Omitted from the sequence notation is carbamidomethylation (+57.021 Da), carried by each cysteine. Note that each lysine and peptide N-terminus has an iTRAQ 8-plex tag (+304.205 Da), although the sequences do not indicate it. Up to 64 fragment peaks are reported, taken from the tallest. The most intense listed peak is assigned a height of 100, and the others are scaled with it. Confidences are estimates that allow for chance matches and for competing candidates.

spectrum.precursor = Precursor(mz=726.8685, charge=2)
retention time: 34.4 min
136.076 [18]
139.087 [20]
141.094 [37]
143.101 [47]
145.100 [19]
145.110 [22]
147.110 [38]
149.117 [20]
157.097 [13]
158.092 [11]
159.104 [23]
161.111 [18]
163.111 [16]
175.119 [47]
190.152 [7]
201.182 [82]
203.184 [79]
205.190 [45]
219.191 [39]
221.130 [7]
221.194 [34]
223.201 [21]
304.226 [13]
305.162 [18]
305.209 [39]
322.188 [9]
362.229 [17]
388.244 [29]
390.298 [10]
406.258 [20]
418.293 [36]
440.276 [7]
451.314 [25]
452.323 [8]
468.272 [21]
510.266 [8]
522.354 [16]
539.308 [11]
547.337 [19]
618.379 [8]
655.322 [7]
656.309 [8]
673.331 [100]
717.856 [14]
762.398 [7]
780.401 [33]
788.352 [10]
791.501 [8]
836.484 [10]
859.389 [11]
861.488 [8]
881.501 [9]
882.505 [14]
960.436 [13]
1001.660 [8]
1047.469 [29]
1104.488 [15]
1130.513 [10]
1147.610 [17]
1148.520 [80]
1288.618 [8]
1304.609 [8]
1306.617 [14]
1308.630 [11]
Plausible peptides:
#1 TSTADYSTFR	99%
Modified residues: only the fixed ones | Elemental formula: C56[13C]7H97N16[15N]O22 | Mass error: +1.7 ppm | Share of listed intensity explained: 28% | Backbone bonds with an ion: 8 of 9 | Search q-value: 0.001
Marked peaks: imm Y = 136.076, y1-NH3 = 158.092, y1 = 175.119, y2-NH3 = 305.162, tag ion = 305.209, y2 = 322.188, b1 = 406.258, y4 = 510.266, y5-H2O = 655.322, y5-NH3 = 656.309, y5 = 673.331, parent-H2O²⁺ = 717.856, b5-H2O = 762.398, b5 = 780.401, y6 = 788.352, y7 = 859.389, y8 = 960.436, y9 = 1047.469

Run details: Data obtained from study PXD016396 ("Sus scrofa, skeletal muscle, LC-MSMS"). Species of origin: Sus scrofa domesticus. enzyme=trypsin. Mass spectrometer: Orbitrap Fusion. Fragmentation method: HCD.